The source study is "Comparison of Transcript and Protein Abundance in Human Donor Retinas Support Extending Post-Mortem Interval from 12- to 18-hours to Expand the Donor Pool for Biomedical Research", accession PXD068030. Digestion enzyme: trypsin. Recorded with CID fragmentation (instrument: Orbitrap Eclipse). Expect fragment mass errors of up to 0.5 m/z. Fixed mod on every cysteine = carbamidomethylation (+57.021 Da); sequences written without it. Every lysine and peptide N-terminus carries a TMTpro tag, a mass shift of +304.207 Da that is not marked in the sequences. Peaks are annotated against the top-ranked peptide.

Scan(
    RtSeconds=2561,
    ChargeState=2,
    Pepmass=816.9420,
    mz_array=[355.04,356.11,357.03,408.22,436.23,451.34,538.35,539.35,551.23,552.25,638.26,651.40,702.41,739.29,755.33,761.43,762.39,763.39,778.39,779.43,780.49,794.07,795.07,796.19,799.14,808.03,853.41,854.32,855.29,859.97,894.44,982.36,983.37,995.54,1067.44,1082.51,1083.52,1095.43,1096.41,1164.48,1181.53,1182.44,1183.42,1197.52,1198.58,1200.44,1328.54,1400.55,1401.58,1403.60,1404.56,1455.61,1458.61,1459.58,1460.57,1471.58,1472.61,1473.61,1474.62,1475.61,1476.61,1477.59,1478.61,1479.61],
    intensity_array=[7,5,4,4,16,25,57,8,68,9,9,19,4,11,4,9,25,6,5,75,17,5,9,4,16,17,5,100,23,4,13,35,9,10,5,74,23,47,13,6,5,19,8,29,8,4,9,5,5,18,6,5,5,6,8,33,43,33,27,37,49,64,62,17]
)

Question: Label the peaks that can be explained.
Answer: 451.34 y1 +K, 538.35 y2 +S, 651.40 y3 +I, 779.43 y4 +Q, 894.44 y5 +D, 995.54 y6 +T, 1082.51 y7 +S, 1197.52 y8 +D, 436.23 b1 +M, 551.23 b2 +D, 638.26 b3 +S, 739.29 b4 +T, 854.32 b5 +D, 982.36 b6 +Q, 1095.43 b7 +I, 1182.44 b8 +S, 761.43 y4-H2O, 762.39 y4-NH3, 1164.48 b8-H2O, 408.22 a1, 1067.44 a7, 808.03 p-H2O^2, 539.35 y2 iso1, 552.25 b2 iso1, 763.39 y4-NH3 iso1, 780.49 y4 iso1, 855.29 b5 iso1, 983.37 b6 iso1, 1083.52 y7 iso1, 1096.41 b7 iso1, 1183.42 b8 iso1, 1198.58 y8 iso1

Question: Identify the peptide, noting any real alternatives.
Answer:
- MDSTDQISK, high, 99%

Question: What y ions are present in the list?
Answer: y1, y2, y3, y4, y5, y6, y7 and y8.